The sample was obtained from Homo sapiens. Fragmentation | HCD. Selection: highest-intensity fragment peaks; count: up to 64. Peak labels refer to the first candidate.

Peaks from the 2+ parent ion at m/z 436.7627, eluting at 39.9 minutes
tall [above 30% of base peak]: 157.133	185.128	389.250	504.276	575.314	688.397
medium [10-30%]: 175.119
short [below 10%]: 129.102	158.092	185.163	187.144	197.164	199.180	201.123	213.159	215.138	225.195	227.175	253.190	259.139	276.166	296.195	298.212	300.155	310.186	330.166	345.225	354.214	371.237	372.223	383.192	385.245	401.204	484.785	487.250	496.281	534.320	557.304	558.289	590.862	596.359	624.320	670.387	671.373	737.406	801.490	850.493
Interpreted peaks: {"157.133": "a(2)", "688.397": "y(6)", "575.314": "y(5)", "389.250": "y(3)", "185.128": "b(2)", "504.276": "y(4)", "175.119": "y(1)", "300.155": "int. LAD", "298.212": "b(3)", "259.139": "y(2)-NH3", "276.166": "y(2)", "199.180": "int. LL-CO", "158.092": "y(1)-NH3", "487.250": "y(4)-NH3", "372.223": "y(3)-NH3", "671.373": "y(6)-NH3", "227.175": "int. LL", "187.144": "int. LT-CO", "558.289": "y(5)-NH3", "215.138": "int. LT", "401.204": "int. ADLT", "371.237": "y(3)-H2O", "557.304": "y(5)-H2O", "670.387": "y(6)-H2O", "330.166": "int. DLT"}
Call: ALLADLTR, near certain
Mods: none | Molecular formula: C38H69N11O12 | Calculated mass: 871.5127 Da | Precursor error: -2.1 ppm | Intensity explained: 90% | Residues whose order the peaks leave open: A1-L2